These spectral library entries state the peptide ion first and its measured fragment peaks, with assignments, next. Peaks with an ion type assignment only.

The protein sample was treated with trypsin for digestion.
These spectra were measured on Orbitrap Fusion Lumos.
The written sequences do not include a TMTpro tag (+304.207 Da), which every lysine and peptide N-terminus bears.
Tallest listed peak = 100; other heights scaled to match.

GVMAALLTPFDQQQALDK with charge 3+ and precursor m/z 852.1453
217.133 (6) int(PF-CO); 245.128 (6) int(PF); 257.124 (5) int(QQ);
305.213 (5) tag ion; 360.155 (17) int(PFD); 451.319 (36) y(1);
461.201 (5) int(TPFD); 461.303 (14) b(2); 488.213 (13) int(PFDQ);
566.346 (49) y(2); 592.344 (22) b(3); 616.271 (14) int(PFDQQ);
663.380 (36) b(4); 679.430 (39) y(3); 734.418 (100) b(5);
744.328 (6) int(PFDQQQ); 747.398 (6) y(10)++; 750.467 (41) y(4);
819.507 (6) a(6); 847.502 (73) b(6); 861.500 (9) y(5)-NH3;
878.525 (17) y(5); 960.585 (40) b(7); 989.557 (5) y(6)-NH3;
1006.583 (7) y(6); 1043.624 (8) b(8)-H2O; 1061.633 (32) b(8);
1493.789 (11) y(10)
ID confidence: secure, 99%

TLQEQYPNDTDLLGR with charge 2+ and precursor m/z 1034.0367
175.119 (11) y(1); 232.140 (10) y(2); 305.214 (12) tag ion;
378.266 (11) a(1); 406.262 (59) b(1); 458.308 (100) y(4);
491.352 (9) a(2); 519.346 (25) b(2); 543.203 (12) int(PNDTD);
573.334 (10) y(5); 647.405 (35) b(3); 674.382 (89) y(6);
776.446 (36) b(4); 904.507 (52) b(5); 1000.505 (63) y(9);
1025.530 (35) precursor-NH3++; 1039.571 (15) a(6); 1067.567 (43) b(6);
1163.566 (17) y(10); 1291.630 (20) y(11); 1420.668 (13) y(12);
1421.671 (19) y(12) isotope; 1661.812 (10) y(14)
ID confidence: secure, 99%

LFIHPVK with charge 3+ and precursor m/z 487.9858
110.071 (79) H immonium; 235.118 (3) int(HP); 305.214 (9) tag ion;
324.223 (17) y(3)++; 390.303 (8) a(1); 392.753 (4) y(4)++;
408.258 (8) b(4)++; 418.298 (37) b(1); 451.319 (72) y(1);
537.371 (9) a(2); 550.387 (43) y(2); 565.366 (100) b(2);
647.440 (69) y(3); 650.455 (18) a(3); 678.450 (77) b(3);
766.488 (2) y(4)-H2O; 784.498 (4) y(4); 787.513 (9) a(4);
815.509 (10) b(4)
ID confidence: secure, 99%

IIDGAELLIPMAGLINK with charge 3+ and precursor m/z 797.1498
418.299 (10) b(1); 451.319 (13) y(1); 470.241 (14) int(PMAGL);
565.361 (37) y(2); 678.445 (31) y(3); 703.428 (13) b(4);
774.465 (29) b(5); 848.554 (13) y(5); 903.508 (100) b(6);
919.586 (13) y(6); 1016.595 (51) b(7); 1129.677 (36) b(8);
1147.682 (19) y(8)
ID confidence: secure, 99%

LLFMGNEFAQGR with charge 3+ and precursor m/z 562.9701
120.081 (38) F immonium; 175.119 (6) y(1); 226.082 (3) int(NE-H2O);
232.140 (10) y(2); 244.093 (3) int(NE); 301.113 (5) int(GNE);
303.112 (3) int(MGN); 305.214 (8) tag ion; 343.172 (7) y(3)-NH3;
360.198 (14) y(3); 390.303 (16) a(1); 414.209 (4) y(4)-NH3;
418.298 (54) b(1); 431.235 (46) y(4); 503.388 (6) a(2);
531.382 (100) b(2); 561.279 (3) y(5)-NH3; 578.303 (44) y(5);
650.455 (14) a(3); 678.450 (79) b(3); 689.332 (7) y(6)-H2O;
707.345 (15) y(6); 809.488 (8) b(4); 821.390 (9) y(7);
861.382 (17) y(8)-NH3; 866.512 (10) b(5); 878.410 (29) y(8);
980.556 (4) b(6); 992.424 (6) y(9)-NH3; 1009.449 (5) y(9)
ID confidence: secure, 99%